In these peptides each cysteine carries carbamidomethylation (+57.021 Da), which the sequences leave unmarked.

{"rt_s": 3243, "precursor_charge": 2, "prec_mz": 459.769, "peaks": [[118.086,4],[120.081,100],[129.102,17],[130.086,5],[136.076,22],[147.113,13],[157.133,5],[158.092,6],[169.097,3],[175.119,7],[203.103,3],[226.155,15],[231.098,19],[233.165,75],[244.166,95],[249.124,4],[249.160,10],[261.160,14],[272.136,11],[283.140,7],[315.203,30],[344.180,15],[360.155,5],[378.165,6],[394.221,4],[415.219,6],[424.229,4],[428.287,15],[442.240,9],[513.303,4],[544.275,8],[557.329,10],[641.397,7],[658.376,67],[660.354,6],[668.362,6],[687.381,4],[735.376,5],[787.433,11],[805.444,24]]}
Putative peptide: LFTEIAPK - almost certain
Molecular formula: C44H71N9O12; Calculated monoisotopic mass: 917.5222 Da; Intensity explained: 82%; Cleavages seen: 7 of 7; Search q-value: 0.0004; Measured neutral mass: 917.523 Da; Order taken from the database: none
Fragment assignments:
147.113  y1+
244.166  y2+
315.203  y3+
428.287  y4+
557.329  y5+
658.376  y6+
805.444  y7+
261.160  b2+
129.102  y1-H2O+
130.086  y1-NH3+
226.155  y2-H2O+
787.433  y7-H2O+
394.221  y7-H2O++
233.165  a2+
169.097  int AP
203.103  int TE-CO
231.098  int TE
249.124  int FT
344.180  int TEI
360.155  int FTE-H2O
378.165  int FTE
415.219  int TEIA
120.081  imm(F)

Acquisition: Digestion of the proteins employed trypsin. The measurements used Orbitrap Exploris 480 as the mass spectrometer and HCD for fragmentation.